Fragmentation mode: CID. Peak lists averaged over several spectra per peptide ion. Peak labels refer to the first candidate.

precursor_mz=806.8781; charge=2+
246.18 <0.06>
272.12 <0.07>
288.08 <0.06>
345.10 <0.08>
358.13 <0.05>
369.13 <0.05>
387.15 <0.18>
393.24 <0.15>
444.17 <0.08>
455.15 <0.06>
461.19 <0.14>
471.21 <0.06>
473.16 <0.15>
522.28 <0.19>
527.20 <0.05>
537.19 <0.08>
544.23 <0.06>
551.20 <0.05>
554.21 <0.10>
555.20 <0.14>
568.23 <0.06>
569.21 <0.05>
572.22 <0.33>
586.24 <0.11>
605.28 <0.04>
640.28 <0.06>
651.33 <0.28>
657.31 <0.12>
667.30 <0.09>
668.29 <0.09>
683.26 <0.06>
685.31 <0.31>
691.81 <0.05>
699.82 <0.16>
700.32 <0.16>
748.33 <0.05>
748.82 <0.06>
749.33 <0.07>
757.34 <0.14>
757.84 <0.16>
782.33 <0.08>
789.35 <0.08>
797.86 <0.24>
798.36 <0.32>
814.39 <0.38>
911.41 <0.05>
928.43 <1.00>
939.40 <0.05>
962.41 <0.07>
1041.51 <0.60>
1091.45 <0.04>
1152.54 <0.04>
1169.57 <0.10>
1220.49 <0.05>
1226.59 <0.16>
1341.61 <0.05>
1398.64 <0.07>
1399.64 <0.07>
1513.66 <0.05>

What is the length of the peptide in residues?
A total of 14 residues.

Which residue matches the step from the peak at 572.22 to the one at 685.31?
It works out to 113.09, which fits leucine or isoleucine (L/I) (residue mass 113.08).

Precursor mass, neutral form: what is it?
The neutral mass is 1611.742 Da, from (m/z − 1.00728) × 2.

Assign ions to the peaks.
246.18 (y2), 272.12 (b3), 288.08 (int(DGD)), 345.10 (int(DGDG)), 358.13 (int(GDGQ)), 369.13 (b4-H2O), 387.15 (b4), 393.24 (y3), 444.17 (b5), 522.28 (y4), 544.23 (a6), 554.21 (b6-H2O), 555.20 (b6-NH3), 569.21 (int(YEEF)), 572.22 (b6), 605.28 (y10-NH3^2+), 651.33 (y5), 657.31 (a7), 667.30 (b7-H2O), 668.29 (b7-NH3), 685.31 (b7), 699.82 (y12^2+), 700.32 (y12^2+ isotope), 748.33 (y13-H2O^2+), 748.82 (y13-NH3^2+), 749.33 (y13-NH3^2+ isotope), 757.34 (y13^2+), 757.84 (y13^2+ isotope), 782.33 (b8-NH3), 797.86 (prec-H2O^2+), 798.36 (prec-NH3^2+), 814.39 (y6), 911.41 (y7-NH3), 928.43 (y7), 962.41 (b9), 1041.51 (y8), 1091.45 (b10), 1152.54 (y9-NH3), 1169.57 (y9), 1220.49 (b11), 1226.59 (y10), 1341.61 (y11), 1398.64 (y12), 1399.64 (y12 isotope), 1513.66 (y13)

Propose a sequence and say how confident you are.
VDGDGQINYEEFVK
Match confidence: 0.99